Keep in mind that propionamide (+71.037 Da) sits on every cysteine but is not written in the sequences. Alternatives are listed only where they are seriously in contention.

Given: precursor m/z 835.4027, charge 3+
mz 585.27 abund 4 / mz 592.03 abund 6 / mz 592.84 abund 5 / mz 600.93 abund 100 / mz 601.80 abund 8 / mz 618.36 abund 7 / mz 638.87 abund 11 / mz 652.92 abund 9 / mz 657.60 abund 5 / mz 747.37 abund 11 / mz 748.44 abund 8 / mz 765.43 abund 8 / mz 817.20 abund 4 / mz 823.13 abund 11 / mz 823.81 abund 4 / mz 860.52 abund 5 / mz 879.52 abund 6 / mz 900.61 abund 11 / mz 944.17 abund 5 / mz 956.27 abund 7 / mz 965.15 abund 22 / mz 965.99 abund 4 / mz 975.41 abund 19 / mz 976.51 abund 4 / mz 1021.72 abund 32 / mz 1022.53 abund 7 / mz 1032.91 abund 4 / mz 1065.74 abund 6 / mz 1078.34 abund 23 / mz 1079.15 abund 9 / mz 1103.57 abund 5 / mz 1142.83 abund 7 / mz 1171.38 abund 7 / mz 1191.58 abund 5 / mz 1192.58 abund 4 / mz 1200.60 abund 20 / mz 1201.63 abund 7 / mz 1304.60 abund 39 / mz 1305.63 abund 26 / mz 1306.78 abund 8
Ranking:
* YGEILEEHYGLPQDIEWGVEK (99%)
Mods: none
Elemental formula: C115H166N26O37
Monoisotopic mass: 2503.1907 Da
Precursor error: -1.8 ppm
Order not fixed by the main ion series: Y1-E3, E7-G10, W17-K21
Peaks accounted for:
ion	m/z
y10²⁺	600.93
y5	618.36
b11²⁺	652.92
y6	747.37
b13²⁺	765.43
b14²⁺	823.13
y7	860.52
b15²⁺	879.52
y15²⁺	900.61
b16²⁺	944.17
y16²⁺	965.15
y8	975.41
y8 M+1	976.51
y17²⁺	1021.72
y18²⁺	1078.34
y9	1103.57
b10	1191.58
b10 M+1	1192.58
y10	1200.60
y10 M+1	1201.63
b11	1304.60
b11 M+1	1305.63

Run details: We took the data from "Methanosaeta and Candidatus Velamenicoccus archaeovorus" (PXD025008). Recorded for this sample: run type: fraction series; organism: Methanosaeta and Candidatus Velamenicoccus archaeovorus (enrichment culture); material: cells; medium: methanogenic medium with limonene as carbon source; fraction: gel slice 01. Enzyme used for proteolysis: trypsin. Spectra from LTQ Orbitrap Velos, fragmentation method CID. Fragment m/z values are accurate only to about 0.5.